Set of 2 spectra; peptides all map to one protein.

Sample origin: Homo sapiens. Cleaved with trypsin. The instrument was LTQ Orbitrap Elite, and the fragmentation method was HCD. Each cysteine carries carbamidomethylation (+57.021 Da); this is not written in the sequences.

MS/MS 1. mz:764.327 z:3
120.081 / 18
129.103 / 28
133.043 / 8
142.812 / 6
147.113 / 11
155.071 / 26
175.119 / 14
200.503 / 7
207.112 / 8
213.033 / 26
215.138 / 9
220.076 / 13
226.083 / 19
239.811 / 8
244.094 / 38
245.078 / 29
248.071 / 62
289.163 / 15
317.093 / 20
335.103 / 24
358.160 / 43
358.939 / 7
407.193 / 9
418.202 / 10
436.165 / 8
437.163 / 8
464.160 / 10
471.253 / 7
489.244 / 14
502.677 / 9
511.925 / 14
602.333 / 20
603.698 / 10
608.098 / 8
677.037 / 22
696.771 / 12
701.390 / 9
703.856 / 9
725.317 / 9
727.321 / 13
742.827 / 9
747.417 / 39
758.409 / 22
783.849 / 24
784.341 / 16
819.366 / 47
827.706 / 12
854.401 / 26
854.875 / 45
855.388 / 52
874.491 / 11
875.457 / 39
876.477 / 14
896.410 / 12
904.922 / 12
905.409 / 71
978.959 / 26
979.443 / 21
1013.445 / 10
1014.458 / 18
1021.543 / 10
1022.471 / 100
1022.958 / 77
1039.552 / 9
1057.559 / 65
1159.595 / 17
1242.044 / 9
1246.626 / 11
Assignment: SCSFTAACCSHFSSVLAQ(+0.98)NR [good, 95%]; alternatively SCSFTAACCSHFSSVLAQN(+0.98)R [speculative, 5%]
Annotation (top candidate):
mz,ion
120.081,imm F
133.043,imm C(cam)
175.119,y1
220.076,a2
244.094,internal-Q(+0.98)N
248.071,b2
289.163,y2
317.093,b3-H2O
335.103,b3
407.193,internal-SFTA
418.202,y3
464.160,b4-H2O
489.244,y4
602.333,y5
701.390,y6
783.849,y13(2+)
819.366,y14(2+)
854.875,y15(2+)
875.457,y8
896.410,y16-H2O(2+)
905.409,y16(2+)
1013.445,y18-H2O(2+)
1022.471,y18(2+)
1159.595,y10
1246.626,y11

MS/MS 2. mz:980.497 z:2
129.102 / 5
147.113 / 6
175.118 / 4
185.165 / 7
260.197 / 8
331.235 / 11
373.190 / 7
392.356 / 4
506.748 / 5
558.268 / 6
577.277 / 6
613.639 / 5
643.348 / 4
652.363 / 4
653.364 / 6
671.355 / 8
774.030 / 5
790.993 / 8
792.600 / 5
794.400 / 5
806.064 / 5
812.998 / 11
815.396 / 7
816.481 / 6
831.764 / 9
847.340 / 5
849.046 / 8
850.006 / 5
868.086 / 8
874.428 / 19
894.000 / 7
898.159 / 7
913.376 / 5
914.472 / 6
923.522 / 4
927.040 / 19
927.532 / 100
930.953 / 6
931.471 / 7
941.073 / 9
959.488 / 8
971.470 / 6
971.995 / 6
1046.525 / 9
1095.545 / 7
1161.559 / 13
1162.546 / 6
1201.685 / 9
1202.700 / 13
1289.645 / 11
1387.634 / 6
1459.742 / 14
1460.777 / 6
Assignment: VLCQGLKDSPCQ(+0.98)LEALK [good, 95%]
Annotation:
mz,ion
129.102,y1-H2O
147.113,y1
185.165,a2
260.197,y2
331.235,y3
373.190,b3
558.268,b5
671.355,b6
794.400,y14(2+)
815.396,b14(2+)
874.428,y15(2+)
914.472,b8
930.953,y16(2+)
959.488,y8
971.995,precursor-NH3(2+)
1046.525,y9
1161.559,y10
1289.645,y11
1387.634,b12
1459.742,y13

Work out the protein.
Ribonuclease inhibitor (RNH1, P13489).

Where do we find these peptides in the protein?
VLCQGLKDSPCQLEALK (189-205), SCSFTAACCSHFSSVLAQNR (322-341).

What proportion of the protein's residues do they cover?
37 of 461 residues covered (8%).